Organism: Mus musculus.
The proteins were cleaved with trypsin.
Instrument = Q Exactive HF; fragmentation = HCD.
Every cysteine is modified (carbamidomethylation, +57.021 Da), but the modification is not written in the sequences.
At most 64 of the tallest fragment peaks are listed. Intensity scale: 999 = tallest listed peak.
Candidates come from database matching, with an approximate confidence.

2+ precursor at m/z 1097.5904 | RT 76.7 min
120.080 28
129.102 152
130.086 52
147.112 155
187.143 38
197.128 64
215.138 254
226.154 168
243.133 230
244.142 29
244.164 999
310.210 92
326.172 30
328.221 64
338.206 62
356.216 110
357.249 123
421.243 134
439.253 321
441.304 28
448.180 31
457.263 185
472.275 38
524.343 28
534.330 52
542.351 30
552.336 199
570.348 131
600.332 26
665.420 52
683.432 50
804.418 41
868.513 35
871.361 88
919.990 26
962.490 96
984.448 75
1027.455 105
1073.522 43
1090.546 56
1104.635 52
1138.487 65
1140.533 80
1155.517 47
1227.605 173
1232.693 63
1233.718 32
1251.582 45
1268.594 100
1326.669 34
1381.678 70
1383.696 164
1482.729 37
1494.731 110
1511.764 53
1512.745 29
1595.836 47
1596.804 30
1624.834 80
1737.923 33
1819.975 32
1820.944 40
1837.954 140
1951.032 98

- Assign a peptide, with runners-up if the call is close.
  EILTLLQGVHQGTGFQDIPK
Confidence in the match: 0.99
Other candidates: none found

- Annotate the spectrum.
  147.112	y1
244.164	y2
357.249	y3
472.275	y4
600.332	y5
804.418	y7
962.490	y9
1090.546	y10
1227.605	y11
1326.669	y12
1383.696	y13
1511.764	y14
1624.834	y15
1737.923	y16
919.990	y17(2+)
243.133	b2
356.216	b3
457.263	b4
570.348	b5
683.432	b6
868.513	b8
1104.635	b10
1232.693	b11
1951.032	b18
129.102	y1-18
130.086	y1-17
226.154	y2-18
1073.522	y10-17
1494.731	y14-17
338.206	b3-18
439.253	b4-18
552.336	b5-18
665.420	b6-18
215.138	a2
328.221	a3
542.351	a5
326.172	internal DIP
441.304	internal ILTL
448.180	internal GFQD
120.080	F immonium

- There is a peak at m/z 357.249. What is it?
  Assignment for m/z 357.249: y3, i.e. the last 3 residues (IPK), charge 1+.

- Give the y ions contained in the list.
  y1, y2, y3, y4, y5, y7, y9, y10, y11, y12, y13, y14, y15, y16 and y17.

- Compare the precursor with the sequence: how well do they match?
  Expected m/z 1097.5970; deviation -6.0 ppm.